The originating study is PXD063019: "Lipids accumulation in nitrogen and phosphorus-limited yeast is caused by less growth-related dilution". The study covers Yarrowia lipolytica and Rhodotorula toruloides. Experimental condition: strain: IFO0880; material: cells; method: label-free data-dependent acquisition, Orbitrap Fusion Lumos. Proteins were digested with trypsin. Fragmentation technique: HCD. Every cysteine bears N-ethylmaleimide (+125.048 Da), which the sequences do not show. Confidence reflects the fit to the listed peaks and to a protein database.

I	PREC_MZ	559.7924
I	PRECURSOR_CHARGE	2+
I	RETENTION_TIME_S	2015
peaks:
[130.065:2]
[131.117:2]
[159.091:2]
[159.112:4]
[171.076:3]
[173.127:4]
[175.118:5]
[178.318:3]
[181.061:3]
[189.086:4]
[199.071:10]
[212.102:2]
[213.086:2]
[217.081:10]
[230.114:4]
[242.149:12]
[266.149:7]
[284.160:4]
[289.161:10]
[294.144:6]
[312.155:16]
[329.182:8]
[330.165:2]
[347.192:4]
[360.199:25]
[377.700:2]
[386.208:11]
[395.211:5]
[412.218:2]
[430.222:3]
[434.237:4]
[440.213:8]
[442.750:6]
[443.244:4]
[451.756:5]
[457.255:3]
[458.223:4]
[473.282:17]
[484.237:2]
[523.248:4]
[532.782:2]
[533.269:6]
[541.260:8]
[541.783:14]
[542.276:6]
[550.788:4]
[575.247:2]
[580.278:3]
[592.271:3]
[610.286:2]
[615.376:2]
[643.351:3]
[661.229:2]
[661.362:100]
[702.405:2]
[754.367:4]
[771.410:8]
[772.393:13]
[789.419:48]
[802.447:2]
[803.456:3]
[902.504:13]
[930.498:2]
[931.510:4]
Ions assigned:
661.362 → y6
789.419 → y7
360.199 → y3
473.282 → y4
312.155 → b3-H2O
772.393 → y7-NH3
902.504 → y8
242.149 → internal-LQ
386.208 → y7-H2O^2+
217.081 → b2
289.161 → y2
199.071 → b2-H2O
329.182 → internal-SLQ
541.260 → b5-H2O
440.213 → b4-H2O
771.410 → y7-H2O
442.750 → y8-H2O^2+
175.118 → y1
395.211 → y7^2+
451.756 → y8^2+
189.086 → a2
550.788 → precursor-H2O^2+
230.114 → internal-QT
458.223 → b4
443.244 → y8-NH3^2+
643.351 → y6-H2O
212.102 → internal-QT-H2O
330.165 → b3
ID: ESLQTSLANR
Confidence in the match: near certain, 99%
Lower-ranked matches: nothing close
Molecular formula: C45H79N15O18
Calculated monoisotopic mass: 1117.5728 Da
Cleavages seen: 7 of 9
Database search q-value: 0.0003
Observed mass: 1117.570 Da
Residues the ladder does not order: E1-S2, T5-S6